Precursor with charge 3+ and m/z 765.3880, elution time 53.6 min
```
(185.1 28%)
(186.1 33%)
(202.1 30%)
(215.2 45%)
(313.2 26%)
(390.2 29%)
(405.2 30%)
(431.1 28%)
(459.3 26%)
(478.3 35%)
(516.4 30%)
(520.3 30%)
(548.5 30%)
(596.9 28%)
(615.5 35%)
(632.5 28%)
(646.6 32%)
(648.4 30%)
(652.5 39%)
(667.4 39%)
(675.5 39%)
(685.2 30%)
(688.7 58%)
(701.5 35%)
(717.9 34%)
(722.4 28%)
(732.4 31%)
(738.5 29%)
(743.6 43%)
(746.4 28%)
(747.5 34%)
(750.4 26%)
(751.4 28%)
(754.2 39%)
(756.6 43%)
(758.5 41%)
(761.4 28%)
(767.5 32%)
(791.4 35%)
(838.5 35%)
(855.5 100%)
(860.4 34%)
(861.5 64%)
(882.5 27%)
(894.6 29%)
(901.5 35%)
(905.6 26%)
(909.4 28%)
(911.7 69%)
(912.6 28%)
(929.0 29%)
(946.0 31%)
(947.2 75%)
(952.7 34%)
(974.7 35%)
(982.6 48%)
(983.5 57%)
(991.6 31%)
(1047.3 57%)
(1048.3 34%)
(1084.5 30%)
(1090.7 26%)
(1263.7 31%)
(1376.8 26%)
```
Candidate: NSEAALNAFISSVEETLKAGDK - 0.90
Modifications: none | Calculated mass: 2293.1438 Da | Neutral mass: 2293.142 Da | Order not fixed by the main ion series: L6-F9, S11-E14, T16-K18, A19-K22
What each peak is: 947.2: y18 2+; 911.7: y17 2+; 861.5: y8; 1047.3: y20 2+; 982.6: y19 2+; 732.4: y7; 1263.7: y12; 202.1: b2; 390.2: y4; 632.5: y12 2+; 431.1: y8 2+; 185.1: b2-NH3; 1090.7: y21 2+; 313.2: b3-H2O; 1376.8: y13

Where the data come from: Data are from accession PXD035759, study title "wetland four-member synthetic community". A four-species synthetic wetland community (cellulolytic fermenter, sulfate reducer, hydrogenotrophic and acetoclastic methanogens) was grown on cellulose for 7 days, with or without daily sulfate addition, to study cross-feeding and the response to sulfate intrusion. Recorded for this sample: organism: Ruminiclostridium cellulolyticum + Desulfovibrio vulgaris + Methanospirillum hungatei + Methanosaeta concilii; strain: H10 + Hildenborough + JF-1 + GP6; material: cells (quad-culture cell pellet); medium: modified VM medium with 10 g/L cellulose. Protein digestion was performed with trypsin. Mass spectrometer: LTQ Orbitrap Elite. Fragmentation method: HCD. MS2 resolution: low (0.5 m/z tolerance).